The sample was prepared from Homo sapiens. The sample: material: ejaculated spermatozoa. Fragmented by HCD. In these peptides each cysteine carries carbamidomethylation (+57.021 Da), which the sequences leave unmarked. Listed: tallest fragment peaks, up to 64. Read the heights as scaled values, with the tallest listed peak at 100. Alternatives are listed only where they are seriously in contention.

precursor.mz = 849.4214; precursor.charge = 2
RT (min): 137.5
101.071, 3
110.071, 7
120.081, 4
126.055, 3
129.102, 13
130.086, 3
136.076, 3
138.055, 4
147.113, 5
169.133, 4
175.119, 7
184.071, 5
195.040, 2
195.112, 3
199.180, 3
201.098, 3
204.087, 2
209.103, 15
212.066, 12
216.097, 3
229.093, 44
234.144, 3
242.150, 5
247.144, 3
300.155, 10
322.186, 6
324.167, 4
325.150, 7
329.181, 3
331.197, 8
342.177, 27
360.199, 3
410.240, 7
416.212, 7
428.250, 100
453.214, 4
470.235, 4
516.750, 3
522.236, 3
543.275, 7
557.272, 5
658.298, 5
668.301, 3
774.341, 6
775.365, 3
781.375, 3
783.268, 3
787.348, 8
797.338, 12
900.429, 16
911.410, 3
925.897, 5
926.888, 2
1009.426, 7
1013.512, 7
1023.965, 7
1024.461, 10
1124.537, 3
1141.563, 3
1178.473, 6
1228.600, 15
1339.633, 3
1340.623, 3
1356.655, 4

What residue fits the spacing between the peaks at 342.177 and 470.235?
Gap 128.058: glutamine (Q), residue mass 128.059.

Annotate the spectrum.
147.11: y1, 234.14: y2, 331.20: y3, 428.25: y4, 543.28: y5, 658.30: y6, 787.35: y7, 900.43: y8, 1013.51: y9, 1141.56: y10, 1228.60: y11, 1356.66: y12, 229.09: b2, 342.18: b3, 470.24: b4, 557.27: b5, 129.10: y1-H2O, 130.09: y1-NH3, 410.24: y4-H2O, 1124.54: y10-NH3, 1339.63: y12-NH3, 212.07: b2-NH3, 324.17: b3-H2O, 325.15: b3-NH3, 668.30: b6-NH3, 781.38: b7-NH3, 201.10: a2, 195.11: internal PP, 216.10: internal QS, 242.15: internal LQ, 329.18: internal LQS, 101.07: imm(Q)

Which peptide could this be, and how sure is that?
#1 NNLQSQILEDDPPSK, 99%

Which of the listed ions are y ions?
y1, y2, y3, y4, y5, y6, y7, y8, y9, y10, y11 and y12.